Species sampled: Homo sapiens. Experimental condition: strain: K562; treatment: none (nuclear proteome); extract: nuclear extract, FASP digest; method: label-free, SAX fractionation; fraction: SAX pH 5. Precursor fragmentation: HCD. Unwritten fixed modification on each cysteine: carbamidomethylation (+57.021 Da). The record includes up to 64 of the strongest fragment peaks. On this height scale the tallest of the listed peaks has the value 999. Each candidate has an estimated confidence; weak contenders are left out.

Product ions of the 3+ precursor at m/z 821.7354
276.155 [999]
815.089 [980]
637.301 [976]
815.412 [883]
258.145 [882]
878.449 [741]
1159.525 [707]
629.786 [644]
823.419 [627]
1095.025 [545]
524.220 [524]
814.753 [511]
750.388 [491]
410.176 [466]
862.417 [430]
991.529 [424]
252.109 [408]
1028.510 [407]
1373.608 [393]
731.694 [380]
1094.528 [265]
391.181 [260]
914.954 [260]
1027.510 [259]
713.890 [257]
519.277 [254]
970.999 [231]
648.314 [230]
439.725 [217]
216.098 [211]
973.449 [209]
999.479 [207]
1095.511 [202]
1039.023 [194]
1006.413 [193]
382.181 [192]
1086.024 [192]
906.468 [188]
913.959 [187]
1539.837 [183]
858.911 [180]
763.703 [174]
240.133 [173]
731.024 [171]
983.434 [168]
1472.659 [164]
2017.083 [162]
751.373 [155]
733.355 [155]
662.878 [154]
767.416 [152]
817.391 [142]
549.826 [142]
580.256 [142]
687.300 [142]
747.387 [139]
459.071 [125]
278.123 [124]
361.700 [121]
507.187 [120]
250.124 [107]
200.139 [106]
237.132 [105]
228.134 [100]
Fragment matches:
y2	276.16
y3	391.18
y4	519.28
y5	648.31
y6	747.39
y7	862.42
y8	999.48
y9	1159.53
y9^2	580.26
y10^2	629.79
y11	1373.61
y11^2	687.30
y12	1472.66
y15^2	913.96
y17^2	1027.51
b4	410.18
b5	524.22
b6	637.30
b7	750.39
b8	878.45
b8^2	439.73
b9	991.53
b15^2	858.91
b19^2	1094.53
y2-18	258.15
b5-17	507.19
b7-17	733.36
b18-17^2	1028.51
b19-17^2	1086.02
a4	382.18
int. NI-28	200.14
int. NI	228.13
int. NH	252.11
b19^2 13C	1095.03
What it could be:
#1 SANHNILQIVDVCHDVEKDEK 99%
PTMs: only the fixed ones
Chemical formula: C103H167N31O37S
Monoisotopic mass: 2462.1860 Da
Mass error: -0.7 ppm
Matched intensity: 62%
Source protein: Probable ATP-dependent RNA helicase DDX5 (DDX5, P17844)
Position in protein: 308-328
Residues the ladder does not order: S1-H4, E20-K21